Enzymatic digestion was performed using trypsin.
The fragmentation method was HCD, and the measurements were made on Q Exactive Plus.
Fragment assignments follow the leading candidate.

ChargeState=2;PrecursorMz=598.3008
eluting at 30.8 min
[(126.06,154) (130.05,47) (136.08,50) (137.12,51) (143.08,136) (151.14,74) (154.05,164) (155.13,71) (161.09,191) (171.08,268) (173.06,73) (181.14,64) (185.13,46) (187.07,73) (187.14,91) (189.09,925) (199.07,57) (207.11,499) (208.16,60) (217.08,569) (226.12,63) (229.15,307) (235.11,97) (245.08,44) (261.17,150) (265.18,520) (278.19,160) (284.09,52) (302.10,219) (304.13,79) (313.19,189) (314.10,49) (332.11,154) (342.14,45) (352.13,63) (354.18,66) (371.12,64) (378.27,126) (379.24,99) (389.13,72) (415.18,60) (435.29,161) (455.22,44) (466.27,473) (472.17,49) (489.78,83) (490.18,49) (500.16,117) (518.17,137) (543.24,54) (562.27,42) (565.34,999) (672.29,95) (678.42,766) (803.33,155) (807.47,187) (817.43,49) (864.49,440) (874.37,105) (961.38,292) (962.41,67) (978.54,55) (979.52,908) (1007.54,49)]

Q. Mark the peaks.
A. 181.14 = y1 +R[Label:13C(6)], 278.19 = y2 +P, 379.24 = y3 +T, 466.27 = y4 +S, 565.34 = y5 +V, 678.42 = y6 +I, 807.47 = y7 +E, 864.49 = y8 +G, 979.52 = y9 +D, 217.08 = b2 +SE, 332.11 = b3 +D, 389.13 = b4 +G, 518.17 = b5 +E, 261.17 = y2-NH3, 199.07 = b2-H2O, 314.10 = b3-H2O, 371.12 = b4-H2O, 189.09 = a2, 490.18 = a5, 173.06 = int DG, 187.07 = int GE, 245.08 = int ED, 284.09 = int EDG-H2O, 302.10 = int EDG, 415.18 = int DGEI

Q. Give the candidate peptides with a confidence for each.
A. SEDGEIVSTPR[Label:13C(6)]
Confidence: 0.99